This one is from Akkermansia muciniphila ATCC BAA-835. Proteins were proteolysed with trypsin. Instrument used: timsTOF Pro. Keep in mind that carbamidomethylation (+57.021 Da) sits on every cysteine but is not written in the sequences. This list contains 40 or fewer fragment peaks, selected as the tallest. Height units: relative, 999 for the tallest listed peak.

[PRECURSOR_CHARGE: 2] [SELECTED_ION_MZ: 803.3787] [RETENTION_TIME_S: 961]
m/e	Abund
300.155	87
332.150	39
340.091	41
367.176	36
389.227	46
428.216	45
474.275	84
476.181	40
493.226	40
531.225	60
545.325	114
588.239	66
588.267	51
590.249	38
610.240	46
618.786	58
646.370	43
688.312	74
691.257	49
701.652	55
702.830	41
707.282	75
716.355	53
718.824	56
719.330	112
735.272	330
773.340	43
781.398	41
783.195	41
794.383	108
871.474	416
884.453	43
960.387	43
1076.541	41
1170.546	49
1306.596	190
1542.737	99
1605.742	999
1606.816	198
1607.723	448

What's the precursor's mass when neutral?
1604.743 Da, where the mass equals 2 times (m/z − 1.00728).

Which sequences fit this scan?
AVEACGM[Oxidation]PQTAWLR (99%)

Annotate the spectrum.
[(474.275, "y_3"), (545.325, "y_4"), (646.370, "y_5"), (871.474, "y_7"), (1306.596, "y_11"), (300.155, "b_3"), (531.225, "b_5"), (588.239, "b_6"), (735.272, "b_7"), (960.387, "b_9"), (707.282, "a_7"), (794.383, "precursor-H2O++"), (1605.742, "precursor")]

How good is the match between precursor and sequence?
Taking 803.3792 as the calculated m/z, the error equals -0.7 ppm.

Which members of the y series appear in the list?
y3, y4, y5, y7 and y11.